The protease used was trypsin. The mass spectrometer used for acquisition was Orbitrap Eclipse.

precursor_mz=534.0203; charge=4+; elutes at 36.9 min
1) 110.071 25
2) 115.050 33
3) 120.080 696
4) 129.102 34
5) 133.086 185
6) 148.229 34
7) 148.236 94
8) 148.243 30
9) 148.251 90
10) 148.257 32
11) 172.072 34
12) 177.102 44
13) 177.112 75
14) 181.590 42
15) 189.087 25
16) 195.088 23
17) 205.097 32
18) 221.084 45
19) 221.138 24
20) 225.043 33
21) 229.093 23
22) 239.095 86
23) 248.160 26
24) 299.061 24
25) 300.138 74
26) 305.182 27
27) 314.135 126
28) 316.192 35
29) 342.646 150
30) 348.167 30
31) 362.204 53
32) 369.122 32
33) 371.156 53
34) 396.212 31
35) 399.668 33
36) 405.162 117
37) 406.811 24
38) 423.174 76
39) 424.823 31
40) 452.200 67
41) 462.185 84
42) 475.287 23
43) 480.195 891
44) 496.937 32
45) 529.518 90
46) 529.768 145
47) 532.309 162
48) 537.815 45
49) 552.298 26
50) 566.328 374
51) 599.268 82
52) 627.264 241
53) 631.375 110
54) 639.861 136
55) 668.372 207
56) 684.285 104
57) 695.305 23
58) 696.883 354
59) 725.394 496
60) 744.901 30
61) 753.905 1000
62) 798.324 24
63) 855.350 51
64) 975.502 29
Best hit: HGGGGGGFGGGGFGSRSLVGLGGTK
Conf.: 99%
PTMs: none
Chemical formula: C91H141N31O29
Mass error: +0.4 ppm
Explained intensity: 85%
Bond coverage: 17 of 24
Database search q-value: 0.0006
Protein: Keratin, type II cytoskeletal 2 epidermal (KRT2, P35908)
Residues: 46-70
Protein's organism: Homo sapiens
Precursor neutral mass: 2132.052 Da
Order not fixed by the main ion series: H1-G2, S15-S17, T24-K25
Fragment ions: y2 at 248.160; y3 at 305.182; y4 at 362.204; y5 at 475.287; y6 at 532.309; y7 at 631.375; y7++ at 316.192; y11++ at 537.815; y12++ at 566.328; y13++ at 639.861; y14++ at 668.372; y15++ at 696.883; y16++ at 725.394; y17++ at 753.905; b2 at 195.088; b6 at 423.174; b7 at 480.195; b8 at 627.264; b8++ at 314.135; b9 at 684.285; b9++ at 342.646; b10++ at 371.156; b11 at 798.324; b11++ at 399.668; b12 at 855.350; b17++ at 695.305; y1-H2O at 129.102; y17-H2O++ at 744.901; b6-H2O at 405.162; b7-H2O at 462.185; a7 at 452.200; a8 at 599.268; precursor-H2O++++ at 529.518; precursor-NH3++++ at 529.768; internal-GG at 115.050; internal-GGG at 172.072; internal-GF-CO at 177.102; internal-GF at 205.097; internal-GGGG at 229.093; H immonium at 110.071; F immonium at 120.080